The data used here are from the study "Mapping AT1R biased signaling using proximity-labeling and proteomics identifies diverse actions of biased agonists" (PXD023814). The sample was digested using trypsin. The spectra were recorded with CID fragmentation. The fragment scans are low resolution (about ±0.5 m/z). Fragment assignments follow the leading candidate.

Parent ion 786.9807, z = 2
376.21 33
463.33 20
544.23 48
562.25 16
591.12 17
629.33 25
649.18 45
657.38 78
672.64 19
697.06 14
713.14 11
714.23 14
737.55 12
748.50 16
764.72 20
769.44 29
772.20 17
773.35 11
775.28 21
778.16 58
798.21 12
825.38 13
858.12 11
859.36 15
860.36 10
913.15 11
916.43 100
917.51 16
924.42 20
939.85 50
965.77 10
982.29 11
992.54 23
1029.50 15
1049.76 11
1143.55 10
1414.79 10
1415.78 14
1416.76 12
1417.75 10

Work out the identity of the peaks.
  376.21 y1 +K[+229.1629]
  562.25 y2 +W
  649.18 y3 +S
  748.50 y4 +V
  916.43 y6 +PA
  1029.50 y7 +L
  1143.55 y8 +N
  544.23 b3 +[+229.1629]-SLN
  657.38 b4 +L
  825.38 b6 +PA
  924.42 b7 +V
  629.33 a4
  778.16 parent-H2O^2+
  917.51 y6 isotope

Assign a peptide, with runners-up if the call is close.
{"[+229.1629]-SLNLPAVSWK[+229.1629]": "high, 99%"}

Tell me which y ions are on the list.
y1, y2, y3, y4, y6, y7 and y8.

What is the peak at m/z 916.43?
The identity of the m/z 916.43 peak is y6: the last 6 residues (PAVSWK), charge 1+.